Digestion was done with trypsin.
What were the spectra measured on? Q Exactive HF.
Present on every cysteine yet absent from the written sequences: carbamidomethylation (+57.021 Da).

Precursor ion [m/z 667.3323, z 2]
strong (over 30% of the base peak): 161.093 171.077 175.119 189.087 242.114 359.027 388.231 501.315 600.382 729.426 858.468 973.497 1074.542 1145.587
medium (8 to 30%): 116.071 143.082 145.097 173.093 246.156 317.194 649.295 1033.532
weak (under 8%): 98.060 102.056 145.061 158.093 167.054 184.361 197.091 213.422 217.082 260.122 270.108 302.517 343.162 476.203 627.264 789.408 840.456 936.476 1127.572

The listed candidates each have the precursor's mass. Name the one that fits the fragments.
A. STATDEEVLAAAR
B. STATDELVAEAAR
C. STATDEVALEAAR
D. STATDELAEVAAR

The answer is A. Series b and y, matched ions: 14 for A, 11 for B, 11 for C and 11 for D.

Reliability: 99%
Labelled peaks: {"102.056": "imm(E)", "143.082": "internal-AA", "145.097": "internal-TA-CO", "158.093": "y1-NH3", "161.093": "a2", "171.077": "b2-H2O", "173.093": "internal-TA", "175.119": "y1", "189.087": "b2", "217.082": "internal-TD", "242.114": "b3-H2O", "246.156": "y2", "260.122": "b3", "317.194": "y3", "343.162": "b4-H2O", "388.231": "y4", "476.203": "b5", "501.315": "y5", "600.382": "y6", "729.426": "y7", "840.456": "y8-H2O", "858.468": "y8", "973.497": "y9", "1074.542": "y10", "1127.572": "y11-H2O", "1145.587": "y11"}